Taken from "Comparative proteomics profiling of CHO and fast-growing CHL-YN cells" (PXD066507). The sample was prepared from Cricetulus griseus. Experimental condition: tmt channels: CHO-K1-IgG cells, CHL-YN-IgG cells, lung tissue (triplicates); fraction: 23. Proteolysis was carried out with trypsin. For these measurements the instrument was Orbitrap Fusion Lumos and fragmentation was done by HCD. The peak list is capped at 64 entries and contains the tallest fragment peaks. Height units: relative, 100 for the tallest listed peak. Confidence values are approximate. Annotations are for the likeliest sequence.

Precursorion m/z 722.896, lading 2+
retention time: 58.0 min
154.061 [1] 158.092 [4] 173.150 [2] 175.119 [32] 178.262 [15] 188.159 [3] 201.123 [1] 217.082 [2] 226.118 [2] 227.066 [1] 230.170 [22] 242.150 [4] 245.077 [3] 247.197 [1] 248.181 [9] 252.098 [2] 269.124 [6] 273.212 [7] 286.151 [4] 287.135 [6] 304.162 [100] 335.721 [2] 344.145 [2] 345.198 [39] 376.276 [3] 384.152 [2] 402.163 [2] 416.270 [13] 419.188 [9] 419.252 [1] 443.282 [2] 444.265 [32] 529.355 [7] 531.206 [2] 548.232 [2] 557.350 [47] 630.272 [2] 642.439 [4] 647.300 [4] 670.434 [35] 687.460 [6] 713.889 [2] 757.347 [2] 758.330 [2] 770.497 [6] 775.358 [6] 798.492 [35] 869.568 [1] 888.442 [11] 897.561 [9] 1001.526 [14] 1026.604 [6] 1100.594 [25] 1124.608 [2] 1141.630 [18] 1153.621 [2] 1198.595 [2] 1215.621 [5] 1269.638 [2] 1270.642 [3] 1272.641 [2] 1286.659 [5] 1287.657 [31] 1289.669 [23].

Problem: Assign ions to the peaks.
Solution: 175.119 [y1]; 304.162 [y2]; 419.188 [y3]; 548.232 [y4]; 647.300 [y5]; 775.358 [y6]; 888.442 [y7]; 1001.526 [y8]; 1100.594 [y9]; 345.198 [b1]; 444.265 [b2]; 557.350 [b3]; 670.434 [b4]; 798.492 [b5]; 897.561 [b6]; 1026.604 [b7]; 1141.630 [b8]; 158.092 [y1-NH3]; 286.151 [y2-H2O]; 287.135 [y2-NH3]; 402.163 [y3-NH3]; 531.206 [y4-NH3]; 630.272 [y5-NH3]; 757.347 [y6-H2O]; 758.330 [y6-NH3]; 1124.608 [b8-NH3]; 416.270 [a2]; 529.355 [a3]; 642.439 [a4]; 770.497 [a5]; 869.568 [a6]; 713.889 [prec-H2O++]; 217.082 [internal ED-CO]; 227.066 [internal ED-H2O]; 242.150 [internal LQ]; 245.077 [internal ED]; 344.145 [internal VED]; 230.170 [whole tag]

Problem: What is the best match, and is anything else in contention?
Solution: {"[+229.1629]-DVLLQVEDER": "high, 99%"}

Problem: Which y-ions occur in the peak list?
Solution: y1, y2, y3, y4, y5, y6, y7, y8 and y9.